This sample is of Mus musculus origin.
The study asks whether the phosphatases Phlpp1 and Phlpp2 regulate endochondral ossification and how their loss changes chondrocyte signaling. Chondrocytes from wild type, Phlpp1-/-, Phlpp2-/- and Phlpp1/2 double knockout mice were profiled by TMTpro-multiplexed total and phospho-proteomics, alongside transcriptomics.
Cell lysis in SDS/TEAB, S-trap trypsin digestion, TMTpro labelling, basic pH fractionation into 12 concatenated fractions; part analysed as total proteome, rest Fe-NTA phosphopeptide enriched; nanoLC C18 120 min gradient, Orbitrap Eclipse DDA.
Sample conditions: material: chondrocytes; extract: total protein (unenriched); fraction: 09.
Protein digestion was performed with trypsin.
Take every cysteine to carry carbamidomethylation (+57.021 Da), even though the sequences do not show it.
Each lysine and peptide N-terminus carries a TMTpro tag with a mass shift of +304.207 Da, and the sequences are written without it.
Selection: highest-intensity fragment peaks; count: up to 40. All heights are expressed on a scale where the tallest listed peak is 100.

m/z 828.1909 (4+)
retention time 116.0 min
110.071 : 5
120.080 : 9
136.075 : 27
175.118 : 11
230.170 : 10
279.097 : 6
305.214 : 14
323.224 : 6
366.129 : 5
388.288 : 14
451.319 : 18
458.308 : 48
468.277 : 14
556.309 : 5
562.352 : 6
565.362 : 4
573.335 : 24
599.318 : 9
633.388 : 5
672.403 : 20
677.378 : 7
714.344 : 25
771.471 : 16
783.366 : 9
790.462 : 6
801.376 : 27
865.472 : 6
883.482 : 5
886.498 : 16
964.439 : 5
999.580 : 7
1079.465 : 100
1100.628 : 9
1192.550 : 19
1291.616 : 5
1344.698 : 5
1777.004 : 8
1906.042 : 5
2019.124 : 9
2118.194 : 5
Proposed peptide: YMDSYDIVLEKDETLDVVN(deam)GLLR - very strong, 99%
Modifications: deamidation on N19; Bonds covered: 19 of 22; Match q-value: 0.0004; Protein match: 7-methylguanosine phosphate-specific 5'-nucleotidase (Nt5c3b, Q3UFY7); Protein positions: 264-286; Neutral mass: 3308.734 Da; Residues whose order the peaks leave open: D12-E13, G20-L22
Annotated peaks:
110.071 : 5 = ?
120.080 : 9 = ?
136.075 : 27 = imm Y
175.118 : 11 = y1
230.170 : 10 = ?
279.097 : 6 = int(YD)
305.214 : 14 = intact tag
323.224 : 6 = ?
366.129 : 5 = int(DSY)
388.288 : 14 = ?
451.319 : 18 = ?
458.308 : 48 = y4
468.277 : 14 = b1
556.309 : 5 = y5-NH3
562.352 : 6 = int(EK)
565.362 : 4 = ?
573.335 : 24 = y5
599.318 : 9 = b2
633.388 : 5 = ?
672.403 : 20 = y6
677.378 : 7 = int(EKD)
714.344 : 25 = b3
771.471 : 16 = y7
783.366 : 9 = b4-H2O
790.462 : 6 = int(LEKD)
801.376 : 27 = b4
865.472 : 6 = ?
883.482 : 5 = ?
886.498 : 16 = y8
964.439 : 5 = b5
999.580 : 7 = y9
1079.465 : 100 = b6
1100.628 : 9 = y10
1192.550 : 19 = b7
1291.616 : 5 = b8
1344.698 : 5 = y12
1777.004 : 8 = y13
1906.042 : 5 = y14
2019.124 : 9 = y15
2118.194 : 5 = y16